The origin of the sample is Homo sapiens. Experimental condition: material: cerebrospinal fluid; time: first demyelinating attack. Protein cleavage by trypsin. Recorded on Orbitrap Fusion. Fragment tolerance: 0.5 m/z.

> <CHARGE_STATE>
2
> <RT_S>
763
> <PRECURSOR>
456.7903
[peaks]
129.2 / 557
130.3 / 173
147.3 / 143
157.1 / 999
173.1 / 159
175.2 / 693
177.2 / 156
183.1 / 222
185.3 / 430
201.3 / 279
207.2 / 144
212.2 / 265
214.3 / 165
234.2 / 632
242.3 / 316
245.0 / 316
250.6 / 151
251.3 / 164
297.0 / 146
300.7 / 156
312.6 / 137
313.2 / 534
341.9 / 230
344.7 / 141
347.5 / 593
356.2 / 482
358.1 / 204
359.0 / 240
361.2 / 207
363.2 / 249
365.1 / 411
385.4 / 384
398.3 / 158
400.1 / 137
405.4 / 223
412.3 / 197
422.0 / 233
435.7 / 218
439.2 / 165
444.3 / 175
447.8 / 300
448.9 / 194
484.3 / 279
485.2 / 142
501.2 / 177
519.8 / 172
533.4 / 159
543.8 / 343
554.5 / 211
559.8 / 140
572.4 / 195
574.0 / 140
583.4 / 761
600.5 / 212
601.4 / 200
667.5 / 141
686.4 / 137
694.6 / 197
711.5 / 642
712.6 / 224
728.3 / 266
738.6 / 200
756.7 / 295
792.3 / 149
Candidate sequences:
1. ALQVVRAR	95%
Elemental formula: C39H73N15O10
Error: -0.5 ppm
Bond coverage: 5 of 7
Organism: Homo sapiens
Precursor neutral mass: 911.566 Da
Fragment matches: a2+ or y1-H2O+ 157.1 | y1+ 175.2 | b2+ 185.3 | y4++ 251.3 | b3+ 313.2 | y6++ 365.1 | b4+ 412.3 | precursor-H2O++ 447.8 | y4+ 501.2 | y5+ 600.5 | b6+ 667.5 | y6+ 728.3 | b7+ 738.6